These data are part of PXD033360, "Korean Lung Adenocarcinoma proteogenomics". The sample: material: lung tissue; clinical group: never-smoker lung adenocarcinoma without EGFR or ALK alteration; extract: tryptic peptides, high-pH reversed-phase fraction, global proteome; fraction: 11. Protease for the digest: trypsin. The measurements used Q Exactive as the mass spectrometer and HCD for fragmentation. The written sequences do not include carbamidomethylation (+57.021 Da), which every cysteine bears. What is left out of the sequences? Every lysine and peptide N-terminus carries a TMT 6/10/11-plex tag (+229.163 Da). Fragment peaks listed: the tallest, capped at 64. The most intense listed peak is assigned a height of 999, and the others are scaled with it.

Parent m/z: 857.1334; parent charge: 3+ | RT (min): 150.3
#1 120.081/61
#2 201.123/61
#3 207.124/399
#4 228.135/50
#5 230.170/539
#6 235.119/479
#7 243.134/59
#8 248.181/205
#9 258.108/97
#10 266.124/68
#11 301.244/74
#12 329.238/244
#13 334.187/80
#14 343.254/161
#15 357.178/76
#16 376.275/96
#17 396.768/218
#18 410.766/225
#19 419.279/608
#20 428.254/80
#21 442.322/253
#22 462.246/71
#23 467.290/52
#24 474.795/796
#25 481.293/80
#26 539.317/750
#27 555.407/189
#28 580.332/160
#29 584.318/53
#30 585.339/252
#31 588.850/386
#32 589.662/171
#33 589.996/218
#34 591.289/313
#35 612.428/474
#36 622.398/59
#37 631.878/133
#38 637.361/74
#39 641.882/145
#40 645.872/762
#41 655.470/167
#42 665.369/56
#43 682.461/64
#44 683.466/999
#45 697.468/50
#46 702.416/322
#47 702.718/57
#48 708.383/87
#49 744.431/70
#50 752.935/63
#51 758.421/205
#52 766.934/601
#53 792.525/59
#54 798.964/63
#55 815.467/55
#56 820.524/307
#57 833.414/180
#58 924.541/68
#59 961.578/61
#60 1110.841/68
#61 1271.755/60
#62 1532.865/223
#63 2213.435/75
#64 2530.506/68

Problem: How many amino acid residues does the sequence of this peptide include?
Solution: It contains 21 residues.

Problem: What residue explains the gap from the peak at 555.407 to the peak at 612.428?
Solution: Difference 57.021, in line with glycine (G) (residue mass 57.021).

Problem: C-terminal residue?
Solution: Serine, S.

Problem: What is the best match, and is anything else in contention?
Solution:
1. VILGAHQEVNLEPHVQEIEVS - very high, 99%

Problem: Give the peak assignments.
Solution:
mz,ion
207.12,PH-CO internal
228.14,NL internal
230.17,cleaved tag
235.12,PH internal
243.13,LE internal
258.11,QE internal
266.12,HQ internal
301.24,a1
329.24,b1
334.19,PHV internal
357.18,QEV internal
410.77,b6++
442.32,b2
462.25,PHVQ internal
474.80,b7++
539.32,b8++
555.41,b3
580.33,b9-NH3++
588.85,b9++
591.29,PHVQE internal
612.43,b4
637.36,b10-NH3++
645.87,b10++
655.47,a5
683.47,b5
702.42,b11++
758.42,b12-NH3++
766.93,b12++
792.53,a6
815.47,b13++
820.52,b6
1532.87,b12

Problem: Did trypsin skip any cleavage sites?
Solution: Zero missed sites.

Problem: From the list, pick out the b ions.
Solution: b1, b2, b3, b4, b5, b6, b7, b8, b9, b10, b11, b12 and b13.